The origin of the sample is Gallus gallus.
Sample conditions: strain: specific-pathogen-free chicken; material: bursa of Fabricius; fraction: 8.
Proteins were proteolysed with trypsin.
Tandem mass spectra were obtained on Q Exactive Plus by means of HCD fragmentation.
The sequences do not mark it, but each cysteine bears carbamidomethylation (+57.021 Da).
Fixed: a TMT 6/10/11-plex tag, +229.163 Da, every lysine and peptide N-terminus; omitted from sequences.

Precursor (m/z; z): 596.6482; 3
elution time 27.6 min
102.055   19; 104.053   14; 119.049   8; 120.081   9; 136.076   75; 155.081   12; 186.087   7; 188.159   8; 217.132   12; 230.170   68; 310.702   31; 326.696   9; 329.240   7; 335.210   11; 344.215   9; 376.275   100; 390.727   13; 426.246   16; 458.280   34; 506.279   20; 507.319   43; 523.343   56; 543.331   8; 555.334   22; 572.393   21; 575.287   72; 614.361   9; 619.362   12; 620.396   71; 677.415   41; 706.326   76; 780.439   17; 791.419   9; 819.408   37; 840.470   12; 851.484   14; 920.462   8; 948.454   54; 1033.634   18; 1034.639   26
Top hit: TEDMIEYGPFK
Certainty: 99%
Not ruled out: none
Precursor error: +0.6 ppm; Backbone bonds with an ion: 8 of 10
Interpreted peaks:
102.055 imm E
104.053 imm M
120.081 imm F
136.076 imm Y
155.081 int(GP)
230.170 whole tag
310.702 y3^2
376.275 y1
523.343 y2
575.287 b3
620.396 y3
677.415 y4
706.326 b4
791.419 a5
819.408 b5
920.462 a6
948.454 b6